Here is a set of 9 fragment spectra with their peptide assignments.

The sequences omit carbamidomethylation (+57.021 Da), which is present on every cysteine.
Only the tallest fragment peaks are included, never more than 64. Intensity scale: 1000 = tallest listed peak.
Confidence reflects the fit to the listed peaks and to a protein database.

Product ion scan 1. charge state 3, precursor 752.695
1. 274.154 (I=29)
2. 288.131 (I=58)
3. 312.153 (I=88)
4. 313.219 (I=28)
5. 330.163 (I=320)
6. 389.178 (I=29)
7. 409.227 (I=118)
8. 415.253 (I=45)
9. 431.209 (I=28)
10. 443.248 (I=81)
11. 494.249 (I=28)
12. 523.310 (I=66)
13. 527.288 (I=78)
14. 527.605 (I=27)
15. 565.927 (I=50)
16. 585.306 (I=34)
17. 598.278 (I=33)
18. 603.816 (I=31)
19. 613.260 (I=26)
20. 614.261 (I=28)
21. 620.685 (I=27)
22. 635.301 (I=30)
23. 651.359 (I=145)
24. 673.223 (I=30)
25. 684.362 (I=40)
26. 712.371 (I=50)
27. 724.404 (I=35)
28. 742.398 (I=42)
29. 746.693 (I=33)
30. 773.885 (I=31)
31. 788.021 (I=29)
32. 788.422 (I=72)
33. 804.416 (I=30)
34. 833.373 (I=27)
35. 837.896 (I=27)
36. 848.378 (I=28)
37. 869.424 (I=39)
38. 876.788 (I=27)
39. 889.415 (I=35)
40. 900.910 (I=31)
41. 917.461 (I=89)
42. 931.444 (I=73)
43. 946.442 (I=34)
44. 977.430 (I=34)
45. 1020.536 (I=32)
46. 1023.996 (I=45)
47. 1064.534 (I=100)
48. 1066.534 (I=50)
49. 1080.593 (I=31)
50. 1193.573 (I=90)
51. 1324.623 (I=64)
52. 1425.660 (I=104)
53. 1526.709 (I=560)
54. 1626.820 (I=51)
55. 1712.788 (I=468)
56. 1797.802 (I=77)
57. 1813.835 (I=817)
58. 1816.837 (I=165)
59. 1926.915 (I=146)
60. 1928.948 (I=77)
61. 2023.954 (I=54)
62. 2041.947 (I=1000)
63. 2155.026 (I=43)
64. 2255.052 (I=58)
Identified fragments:
| m/z | ion |
|---|---|
| 312.15 | b3-H2O |
| 330.16 | b3 |
| 409.23 | y3 |
| 415.25 | a4 |
| 443.25 | b4 |
| 651.36 | y5 |
| 712.37 | b6-H2O |
| 746.69 | precursor-H2O+++ |
| 788.42 | y6 |
| 848.38 | y13-NH3++ |
| 917.46 | y7 |
| 1064.53 | y8 |
| 1193.57 | y9 |
| 1324.62 | y10 |
| 1425.66 | y11 |
| 1526.71 | y12 |
| 1712.79 | y13 |
| 1813.84 | y14 |
| 1926.92 | y15 |
| 2023.95 | y16-H2O |
| 2041.95 | y16 |
| 2155.03 | y17 |
Ranking:
  TLDITWTTMEFEHELHPR (confidence 99%)
Calculated monoisotopic mass: 2255.0681 Da | Species: Mus musculus | Precursor neutral mass: 2255.063 Da

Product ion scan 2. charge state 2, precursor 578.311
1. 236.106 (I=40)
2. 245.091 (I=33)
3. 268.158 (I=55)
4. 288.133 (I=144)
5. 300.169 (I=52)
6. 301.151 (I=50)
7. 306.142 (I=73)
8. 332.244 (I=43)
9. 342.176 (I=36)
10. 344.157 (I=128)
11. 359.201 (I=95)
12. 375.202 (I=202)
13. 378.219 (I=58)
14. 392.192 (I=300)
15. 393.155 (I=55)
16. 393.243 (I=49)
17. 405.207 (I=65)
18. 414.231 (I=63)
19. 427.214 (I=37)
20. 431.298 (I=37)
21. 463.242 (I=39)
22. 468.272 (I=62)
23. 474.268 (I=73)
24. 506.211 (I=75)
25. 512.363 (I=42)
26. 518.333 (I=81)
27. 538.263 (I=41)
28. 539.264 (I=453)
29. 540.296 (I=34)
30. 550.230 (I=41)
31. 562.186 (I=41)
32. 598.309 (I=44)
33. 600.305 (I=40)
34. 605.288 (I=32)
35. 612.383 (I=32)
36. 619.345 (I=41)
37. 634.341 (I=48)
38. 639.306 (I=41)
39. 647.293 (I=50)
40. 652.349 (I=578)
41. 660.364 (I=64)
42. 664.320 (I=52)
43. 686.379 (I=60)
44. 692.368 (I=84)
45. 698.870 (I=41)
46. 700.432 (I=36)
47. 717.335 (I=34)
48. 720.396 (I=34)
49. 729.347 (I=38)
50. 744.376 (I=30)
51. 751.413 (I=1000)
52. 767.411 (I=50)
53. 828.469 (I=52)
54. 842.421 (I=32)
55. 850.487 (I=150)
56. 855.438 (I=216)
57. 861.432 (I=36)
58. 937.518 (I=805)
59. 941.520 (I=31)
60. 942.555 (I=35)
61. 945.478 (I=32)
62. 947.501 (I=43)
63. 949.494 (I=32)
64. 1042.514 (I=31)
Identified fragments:
| m/z | ion |
|---|---|
| 288.13 | b3-H2O |
| 306.14 | b3 |
| 375.20 | int LFN |
| 392.19 | y3 |
| 393.16 | int FNM |
| 405.21 | b4 |
| 474.27 | int VLFN |
| 539.26 | y4 |
| 652.35 | y5 |
| 751.41 | y6 |
| 850.49 | y7 |
| 937.52 | y8 |
Ranking:
  AFSVVLFNMK (confidence 99%)
Calculated monoisotopic mass: 1154.6158 Da | Species: Mus musculus | Precursor neutral mass: 1154.607 Da

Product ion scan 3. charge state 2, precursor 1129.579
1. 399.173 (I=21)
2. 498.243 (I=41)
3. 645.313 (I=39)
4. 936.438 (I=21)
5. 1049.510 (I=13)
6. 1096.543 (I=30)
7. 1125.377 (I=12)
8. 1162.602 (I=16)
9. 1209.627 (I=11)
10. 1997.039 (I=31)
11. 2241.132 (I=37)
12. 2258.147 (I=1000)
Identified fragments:
| m/z | ion |
|---|---|
| 399.17 | b3 |
| 498.24 | b4 |
| 645.31 | b5 |
| 936.44 | b7 |
| 1049.51 | b8 |
| 1096.54 | y10 |
| 1162.60 | b9 |
| 1209.63 | y11 |
| 1997.04 | y17 |
| 2258.15 | precursor |
Ranking:
  NFHVFYQLLSGASEELLYK (confidence 90%)
Calculated monoisotopic mass: 2257.1419 Da | Species: Mus musculus | Precursor neutral mass: 2257.143 Da

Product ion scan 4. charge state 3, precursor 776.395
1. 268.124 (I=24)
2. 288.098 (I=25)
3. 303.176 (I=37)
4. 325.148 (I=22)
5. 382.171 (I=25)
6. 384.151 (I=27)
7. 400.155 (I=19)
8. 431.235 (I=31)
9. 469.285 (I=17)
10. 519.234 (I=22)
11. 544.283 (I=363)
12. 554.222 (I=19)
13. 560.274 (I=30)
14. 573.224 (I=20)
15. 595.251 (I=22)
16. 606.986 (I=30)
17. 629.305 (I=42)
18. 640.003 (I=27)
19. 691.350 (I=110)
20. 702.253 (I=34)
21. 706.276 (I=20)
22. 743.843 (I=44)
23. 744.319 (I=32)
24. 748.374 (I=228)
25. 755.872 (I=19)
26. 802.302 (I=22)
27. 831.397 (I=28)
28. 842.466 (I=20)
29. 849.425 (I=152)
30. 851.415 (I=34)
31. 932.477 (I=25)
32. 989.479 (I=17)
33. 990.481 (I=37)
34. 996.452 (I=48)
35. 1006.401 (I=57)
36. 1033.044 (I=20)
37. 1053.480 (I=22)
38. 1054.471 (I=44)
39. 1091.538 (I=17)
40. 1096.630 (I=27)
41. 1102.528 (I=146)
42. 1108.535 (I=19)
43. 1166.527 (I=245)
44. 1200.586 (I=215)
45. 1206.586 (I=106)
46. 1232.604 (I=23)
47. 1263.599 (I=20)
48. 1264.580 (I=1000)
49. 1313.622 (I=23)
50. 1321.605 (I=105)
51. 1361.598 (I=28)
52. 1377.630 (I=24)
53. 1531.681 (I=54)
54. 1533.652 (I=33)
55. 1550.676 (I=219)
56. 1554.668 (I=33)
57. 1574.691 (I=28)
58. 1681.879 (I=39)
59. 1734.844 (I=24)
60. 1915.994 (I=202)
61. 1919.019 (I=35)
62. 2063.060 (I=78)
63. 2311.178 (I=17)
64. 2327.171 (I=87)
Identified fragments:
| m/z | ion |
|---|---|
| 469.29 | y4 |
| 989.48 | b18-H2O++ |
| 1096.63 | y11 |
| 1574.69 | b14 |
| 1681.88 | y16 |
| 1915.99 | y18 |
| 2063.06 | y19 |
| 2327.17 | precursor |
Ranking:
  TYFPHFDVSHGSAQVKGHGKK (confidence 90%)
Calculated monoisotopic mass: 2326.1607 Da | Precursor neutral mass: 2326.163 Da

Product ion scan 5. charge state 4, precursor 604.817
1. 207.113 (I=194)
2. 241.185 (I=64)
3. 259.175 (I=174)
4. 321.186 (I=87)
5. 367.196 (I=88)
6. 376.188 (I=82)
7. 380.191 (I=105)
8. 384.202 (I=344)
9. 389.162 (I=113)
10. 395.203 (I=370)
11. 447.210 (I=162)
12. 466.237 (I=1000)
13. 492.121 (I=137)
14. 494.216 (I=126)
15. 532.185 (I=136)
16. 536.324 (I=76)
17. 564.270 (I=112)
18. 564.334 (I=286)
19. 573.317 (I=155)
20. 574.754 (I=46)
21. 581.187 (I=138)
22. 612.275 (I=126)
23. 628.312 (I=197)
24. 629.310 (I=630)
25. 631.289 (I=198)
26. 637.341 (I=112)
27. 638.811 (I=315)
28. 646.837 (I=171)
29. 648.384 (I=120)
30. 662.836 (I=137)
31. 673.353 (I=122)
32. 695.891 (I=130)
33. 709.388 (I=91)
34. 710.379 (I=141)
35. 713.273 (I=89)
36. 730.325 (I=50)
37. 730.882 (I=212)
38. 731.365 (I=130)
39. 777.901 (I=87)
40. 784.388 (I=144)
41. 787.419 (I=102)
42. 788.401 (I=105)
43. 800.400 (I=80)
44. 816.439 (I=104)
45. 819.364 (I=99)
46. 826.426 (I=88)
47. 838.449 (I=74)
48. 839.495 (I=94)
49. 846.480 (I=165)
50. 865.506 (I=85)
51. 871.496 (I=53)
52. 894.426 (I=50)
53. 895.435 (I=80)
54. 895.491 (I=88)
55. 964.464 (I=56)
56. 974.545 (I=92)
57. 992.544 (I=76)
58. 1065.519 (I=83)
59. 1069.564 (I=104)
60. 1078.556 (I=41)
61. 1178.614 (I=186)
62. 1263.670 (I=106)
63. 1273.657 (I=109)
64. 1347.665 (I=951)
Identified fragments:
| m/z | ion |
|---|---|
| 384.20 | b3 |
| 395.20 | y3 |
| 466.24 | y4 |
| 612.28 | y5-NH3 |
| 628.31 | int PAMQTV |
| 629.31 | y5 |
| 638.81 | b11++ |
| 730.88 | b13++ |
| 787.42 | b14++ |
| 894.43 | b8-H2O |
| 1347.67 | b12 |
Ranking:
  FHVPAMQTVHQALLTLYAYGR (confidence 90%)
Calculated monoisotopic mass: 2415.2522 Da | Species: Mus musculus | Precursor neutral mass: 2415.239 Da

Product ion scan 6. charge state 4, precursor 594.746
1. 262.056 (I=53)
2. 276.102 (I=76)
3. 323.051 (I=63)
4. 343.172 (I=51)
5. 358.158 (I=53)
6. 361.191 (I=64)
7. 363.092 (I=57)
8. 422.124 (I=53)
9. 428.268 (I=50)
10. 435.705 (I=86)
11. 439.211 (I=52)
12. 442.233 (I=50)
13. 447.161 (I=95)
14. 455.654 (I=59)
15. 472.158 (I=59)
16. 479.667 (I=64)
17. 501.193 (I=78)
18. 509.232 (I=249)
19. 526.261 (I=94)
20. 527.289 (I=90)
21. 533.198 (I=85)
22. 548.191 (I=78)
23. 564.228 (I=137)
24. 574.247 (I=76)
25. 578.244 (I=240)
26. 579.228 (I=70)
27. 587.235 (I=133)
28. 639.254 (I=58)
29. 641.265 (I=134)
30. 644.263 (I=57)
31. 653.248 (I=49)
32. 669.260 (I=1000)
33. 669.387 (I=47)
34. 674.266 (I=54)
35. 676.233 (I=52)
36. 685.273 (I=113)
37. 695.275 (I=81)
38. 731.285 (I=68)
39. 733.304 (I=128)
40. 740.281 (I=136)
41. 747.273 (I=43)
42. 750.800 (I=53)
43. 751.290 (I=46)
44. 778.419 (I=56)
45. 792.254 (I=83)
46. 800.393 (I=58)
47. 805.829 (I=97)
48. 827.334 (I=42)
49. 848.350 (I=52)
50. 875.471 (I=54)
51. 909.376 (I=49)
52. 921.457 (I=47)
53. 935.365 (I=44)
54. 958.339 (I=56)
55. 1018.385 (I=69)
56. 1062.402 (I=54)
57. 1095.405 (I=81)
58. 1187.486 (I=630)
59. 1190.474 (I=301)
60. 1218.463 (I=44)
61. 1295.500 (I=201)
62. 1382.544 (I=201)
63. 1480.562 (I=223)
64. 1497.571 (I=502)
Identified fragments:
| m/z | ion |
|---|---|
| 472.16 | int HSCS |
| 509.23 | b4 |
| 548.19 | y9++ |
| 578.24 | y5-H2O |
| 579.23 | y5-NH3 |
| 639.25 | y11-H2O++ |
| 669.26 | b5 |
| 733.30 | y6 |
| 740.28 | y13-H2O++ |
| 805.83 | y14++ |
| 935.37 | y8 |
| 1095.41 | y9 |
| 1190.47 | y10-H2O |
| 1295.50 | y11 |
| 1382.54 | y12 |
| 1480.56 | y13-NH3 |
| 1497.57 | y13 |
Ranking:
  HLEECPLDSSLCSDHSCSSR (confidence 90%)
Calculated monoisotopic mass: 2374.9576 Da | Species: Mus musculus | Precursor neutral mass: 2374.955 Da

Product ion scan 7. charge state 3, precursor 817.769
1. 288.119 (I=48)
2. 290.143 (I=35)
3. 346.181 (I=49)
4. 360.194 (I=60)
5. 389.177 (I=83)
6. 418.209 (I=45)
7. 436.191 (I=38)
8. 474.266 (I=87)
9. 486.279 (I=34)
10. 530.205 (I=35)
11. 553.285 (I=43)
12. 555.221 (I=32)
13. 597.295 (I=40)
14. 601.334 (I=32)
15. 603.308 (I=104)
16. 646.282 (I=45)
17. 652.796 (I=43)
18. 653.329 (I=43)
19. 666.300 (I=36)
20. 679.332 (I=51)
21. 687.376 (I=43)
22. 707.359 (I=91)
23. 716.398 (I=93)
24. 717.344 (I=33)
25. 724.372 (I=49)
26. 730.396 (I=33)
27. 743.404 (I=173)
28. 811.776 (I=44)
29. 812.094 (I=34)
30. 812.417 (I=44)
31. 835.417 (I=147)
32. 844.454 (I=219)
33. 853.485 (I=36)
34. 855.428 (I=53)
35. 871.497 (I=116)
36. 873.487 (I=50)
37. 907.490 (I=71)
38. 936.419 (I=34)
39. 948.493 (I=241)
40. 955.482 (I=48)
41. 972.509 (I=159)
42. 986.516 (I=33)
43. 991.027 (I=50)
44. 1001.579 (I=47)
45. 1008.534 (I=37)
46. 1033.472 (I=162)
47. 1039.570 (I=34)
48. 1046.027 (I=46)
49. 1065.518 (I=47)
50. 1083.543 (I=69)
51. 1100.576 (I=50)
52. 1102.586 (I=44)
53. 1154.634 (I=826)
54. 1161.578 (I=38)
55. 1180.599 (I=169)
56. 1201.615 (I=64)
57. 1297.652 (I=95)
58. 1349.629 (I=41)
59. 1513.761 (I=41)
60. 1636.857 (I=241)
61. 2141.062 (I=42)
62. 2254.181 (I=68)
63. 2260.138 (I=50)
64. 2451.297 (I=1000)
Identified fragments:
| m/z | ion |
|---|---|
| 418.21 | b7++ |
| 707.36 | b6 |
| 743.40 | y7 |
| 811.78 | precursor-H2O+++ |
| 812.09 | precursor-NH3+++ |
| 835.42 | b7 |
| 853.49 | y8-H2O |
| 871.50 | y8 |
| 948.49 | b8 |
| 1039.57 | y9-H2O |
| 1046.03 | b18++ |
| 1102.59 | b19++ |
| 1154.63 | y10 |
| 1180.60 | b10-H2O |
| 1297.65 | b11 |
| 2451.30 | precursor |
Ranking:
  KALCSFQIYSVPWKGTHSLTK (confidence 90%)
Calculated monoisotopic mass: 2450.2780 Da | Species: Mus musculus | Precursor neutral mass: 2450.285 Da

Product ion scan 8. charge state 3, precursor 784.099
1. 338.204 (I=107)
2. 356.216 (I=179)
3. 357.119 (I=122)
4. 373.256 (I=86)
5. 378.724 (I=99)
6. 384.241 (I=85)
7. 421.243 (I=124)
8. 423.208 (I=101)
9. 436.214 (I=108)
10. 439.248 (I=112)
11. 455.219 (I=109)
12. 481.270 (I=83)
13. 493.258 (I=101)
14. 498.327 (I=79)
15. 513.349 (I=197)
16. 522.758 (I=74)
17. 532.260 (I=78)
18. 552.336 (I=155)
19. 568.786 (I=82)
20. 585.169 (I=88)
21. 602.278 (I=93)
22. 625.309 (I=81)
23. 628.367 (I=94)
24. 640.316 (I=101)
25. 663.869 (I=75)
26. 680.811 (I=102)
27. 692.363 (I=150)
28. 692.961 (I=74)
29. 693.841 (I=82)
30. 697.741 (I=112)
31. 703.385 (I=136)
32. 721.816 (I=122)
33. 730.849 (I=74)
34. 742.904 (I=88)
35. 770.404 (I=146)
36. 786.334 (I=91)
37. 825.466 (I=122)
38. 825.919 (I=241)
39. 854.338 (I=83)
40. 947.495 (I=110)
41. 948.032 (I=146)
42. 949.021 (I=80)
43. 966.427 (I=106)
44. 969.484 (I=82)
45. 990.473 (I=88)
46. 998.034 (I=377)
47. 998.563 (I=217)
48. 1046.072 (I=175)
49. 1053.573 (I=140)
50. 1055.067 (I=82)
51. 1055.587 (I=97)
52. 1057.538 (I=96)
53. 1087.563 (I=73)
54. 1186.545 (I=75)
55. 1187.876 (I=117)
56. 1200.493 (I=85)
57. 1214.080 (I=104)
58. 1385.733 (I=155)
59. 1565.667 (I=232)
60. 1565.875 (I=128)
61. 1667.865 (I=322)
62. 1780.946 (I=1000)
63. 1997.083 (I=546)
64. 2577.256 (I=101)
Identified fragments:
| m/z | ion |
|---|---|
| 338.20 | b3-H2O |
| 356.22 | b3 |
| 378.72 | y6++ |
| 439.25 | b4-H2O |
| 513.35 | y4 |
| 552.34 | b5-H2O |
| 628.37 | y5 |
| 692.36 | y12++ |
| 770.40 | y14++ |
| 825.92 | y15-NH3++ |
| 998.03 | y18++ |
| 1046.07 | y19-NH3++ |
| 1667.87 | y15 |
| 1780.95 | y16 |
Ranking:
  EILTLLQGVHQGTGFQDIPKR (confidence 90%)
Calculated monoisotopic mass: 2349.2805 Da | Species: Mus musculus | Precursor neutral mass: 2349.275 Da

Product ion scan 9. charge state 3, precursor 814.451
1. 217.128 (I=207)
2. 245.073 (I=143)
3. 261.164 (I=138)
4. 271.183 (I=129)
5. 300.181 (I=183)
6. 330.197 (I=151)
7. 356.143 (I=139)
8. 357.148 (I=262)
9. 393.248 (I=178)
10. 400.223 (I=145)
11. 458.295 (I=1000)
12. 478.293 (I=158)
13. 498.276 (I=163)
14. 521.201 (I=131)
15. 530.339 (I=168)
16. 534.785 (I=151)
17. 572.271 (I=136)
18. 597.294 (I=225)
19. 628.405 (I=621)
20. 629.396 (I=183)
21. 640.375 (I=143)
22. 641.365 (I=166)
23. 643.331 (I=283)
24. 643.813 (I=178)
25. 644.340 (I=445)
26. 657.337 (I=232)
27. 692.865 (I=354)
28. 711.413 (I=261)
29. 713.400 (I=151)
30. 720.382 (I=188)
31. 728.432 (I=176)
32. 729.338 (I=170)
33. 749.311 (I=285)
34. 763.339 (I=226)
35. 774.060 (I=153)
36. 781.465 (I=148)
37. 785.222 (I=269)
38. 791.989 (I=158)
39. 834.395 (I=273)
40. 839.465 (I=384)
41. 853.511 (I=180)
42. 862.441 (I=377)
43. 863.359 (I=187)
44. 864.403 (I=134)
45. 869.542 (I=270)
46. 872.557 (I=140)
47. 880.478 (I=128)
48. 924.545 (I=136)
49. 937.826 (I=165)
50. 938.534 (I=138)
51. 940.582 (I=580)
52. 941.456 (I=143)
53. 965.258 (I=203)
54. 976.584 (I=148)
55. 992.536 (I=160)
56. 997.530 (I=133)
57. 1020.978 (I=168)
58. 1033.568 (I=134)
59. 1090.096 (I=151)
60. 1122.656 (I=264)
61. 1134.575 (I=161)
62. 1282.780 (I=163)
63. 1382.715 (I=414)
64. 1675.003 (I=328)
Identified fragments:
| m/z | ion |
|---|---|
| 356.14 | int PEE |
| 458.30 | y4 |
| 521.20 | int YMPE |
| 628.41 | y6 |
| 749.31 | b6 |
| 781.47 | y15-H2O++ |
| 869.54 | y8 |
| 940.58 | y9 |
| 941.46 | b8-H2O |
| 1090.10 | y20++ |
| 1282.78 | y12 |
| 1675.00 | y16-H2O |
Ranking:
  VYMPEEIPVTLTQAQLAVPLTK (confidence 90%)
Calculated monoisotopic mass: 2440.3287 Da | Species: Mus musculus | Precursor neutral mass: 2440.331 Da

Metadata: The biological source of the sample is Mus musculus. Sperm lysed in 8 M urea with protease inhibitors, sonicated, BCA-quantified, trypsin-digested, TMT-labelled; UPLC coupled to timsTOF Pro; MaxQuant search against UniProt mouse. Digestion: trypsin. Instrument = timsTOF Pro. Where isotope peaks gave a fragment's charge, it was converted to its singly charged m/z.